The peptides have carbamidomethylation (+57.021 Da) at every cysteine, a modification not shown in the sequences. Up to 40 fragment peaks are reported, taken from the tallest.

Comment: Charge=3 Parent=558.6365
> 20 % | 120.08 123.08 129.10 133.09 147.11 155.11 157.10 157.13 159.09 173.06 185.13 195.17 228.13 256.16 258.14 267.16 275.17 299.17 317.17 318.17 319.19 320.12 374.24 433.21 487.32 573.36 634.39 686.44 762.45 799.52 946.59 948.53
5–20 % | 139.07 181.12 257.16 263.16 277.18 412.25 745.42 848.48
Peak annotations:
imm(F)	120.08
a1	129.10
y1	147.11
b1	157.10
AL-CO internal	157.13
imm(W)	159.09
AL internal	185.13
b2	228.13
AAL internal	256.16
y2-H2O	257.16
y2-NH3	258.14
y2	275.17
b3	299.17
y3	374.24
b4	412.25
y4	487.32
y5	634.39
y6-NH3	745.42
y6	762.45
y7	948.53
Interpretation: (+43.01)-LAALADQWQFLVQK
Confidence in the match: very high, 99%
Modified residues: carbamylation on the N-terminus
Calculated monoisotopic mass: 1672.8937 Da
Mass error: -3.6 ppm
Bonds covered: 11 of 13
Protein: Spectrin alpha chain, non-erythrocytic 1 (SPTAN1, Q13813)
Position in protein: 1633-1646
Order not shown by the fragments: A5-Q7

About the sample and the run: Sample organism: Homo sapiens. Sample details: run type: fraction series; strain: HEK293; material: cells; dose: 1 mg peptide; fraction: 01. The digesting enzyme was trypsin. Acquired with HCD fragmentation.